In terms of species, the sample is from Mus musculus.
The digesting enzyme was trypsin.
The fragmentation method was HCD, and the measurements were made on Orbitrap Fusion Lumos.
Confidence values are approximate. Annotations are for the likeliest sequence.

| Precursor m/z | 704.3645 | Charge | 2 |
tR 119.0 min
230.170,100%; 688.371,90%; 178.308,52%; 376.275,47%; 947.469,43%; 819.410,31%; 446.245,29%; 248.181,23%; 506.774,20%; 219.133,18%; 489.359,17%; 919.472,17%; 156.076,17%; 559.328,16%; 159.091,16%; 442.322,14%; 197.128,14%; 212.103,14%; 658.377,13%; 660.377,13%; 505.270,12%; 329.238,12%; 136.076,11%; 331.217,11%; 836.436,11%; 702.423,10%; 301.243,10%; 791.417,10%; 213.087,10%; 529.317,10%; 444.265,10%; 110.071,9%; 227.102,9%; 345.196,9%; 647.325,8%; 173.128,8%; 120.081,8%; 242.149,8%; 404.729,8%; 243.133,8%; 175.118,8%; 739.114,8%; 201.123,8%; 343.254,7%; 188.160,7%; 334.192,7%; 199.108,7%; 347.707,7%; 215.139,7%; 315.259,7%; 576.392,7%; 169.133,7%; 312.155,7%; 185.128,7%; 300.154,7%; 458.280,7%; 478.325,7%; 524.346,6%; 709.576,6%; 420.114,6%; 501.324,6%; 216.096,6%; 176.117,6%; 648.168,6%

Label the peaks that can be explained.
m/z 219.13: y2
m/z 331.22: b1
m/z 446.25: b2
m/z 559.33: b3
m/z 688.37: b4
m/z 819.41: b5
m/z 947.47: b6
m/z 201.12: y2-H2O
m/z 660.38: a4
m/z 791.42: a5
m/z 919.47: a6
m/z 230.17: whole tag

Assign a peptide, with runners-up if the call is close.
[+229.1629]-TDLEMQIESL 99%